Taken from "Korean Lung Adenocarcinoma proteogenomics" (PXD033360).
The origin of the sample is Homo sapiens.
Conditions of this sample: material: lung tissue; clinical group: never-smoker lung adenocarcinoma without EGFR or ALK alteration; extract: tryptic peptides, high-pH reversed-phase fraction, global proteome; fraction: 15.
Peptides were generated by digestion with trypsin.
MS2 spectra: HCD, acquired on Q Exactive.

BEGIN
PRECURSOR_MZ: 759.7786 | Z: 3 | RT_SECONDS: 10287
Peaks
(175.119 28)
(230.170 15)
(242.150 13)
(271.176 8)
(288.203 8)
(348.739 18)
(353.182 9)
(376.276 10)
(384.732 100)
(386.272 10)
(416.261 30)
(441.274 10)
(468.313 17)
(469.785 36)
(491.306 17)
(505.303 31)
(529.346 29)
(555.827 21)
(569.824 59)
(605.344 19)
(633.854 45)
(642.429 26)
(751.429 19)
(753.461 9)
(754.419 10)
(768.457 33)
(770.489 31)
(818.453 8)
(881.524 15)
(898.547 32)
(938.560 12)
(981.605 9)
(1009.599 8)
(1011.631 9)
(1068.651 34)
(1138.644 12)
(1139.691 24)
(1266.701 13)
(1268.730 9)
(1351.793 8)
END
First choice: (tmt)-RVPADLGAEAGLQQLLGALR
Probability: 0.99
Modifications: a TMT 6/10/11-plex tag on the N-terminus; Monoisotopic mass: 2276.3168 Da; Explained intensity: 89%; Backbone bonds with an ion: 15 of 19; Source protein: Sepiapterin reductase (SPR, P35270); Measured neutral mass: 2276.314 Da
Labelled peaks: 384.732 b5^2; 569.824 b9^2; 633.854 b11^2; 469.785 b7^2; 1068.651 y10; 768.457 b5; 898.547 y8; 505.303 b8^2; 770.489 y7; 416.261 y4; 529.346 y5; 175.119 y1; 642.429 y6; 1139.691 y11; 751.429 b5-NH3; 605.344 b10^2; 468.313 b2-NH3; 230.170 intact tag; 1266.701 b11; 242.150 internal LQ; 1138.644 b9; 938.560 b7; 441.274 b6^2; 754.419 b13^2; 386.272 b1; 1011.631 y9; 981.605 a8; 1268.730 y12; 753.461 y7-NH3; 818.453 b14^2; 271.176 y2-NH3; 288.203 y2; 1009.599 b8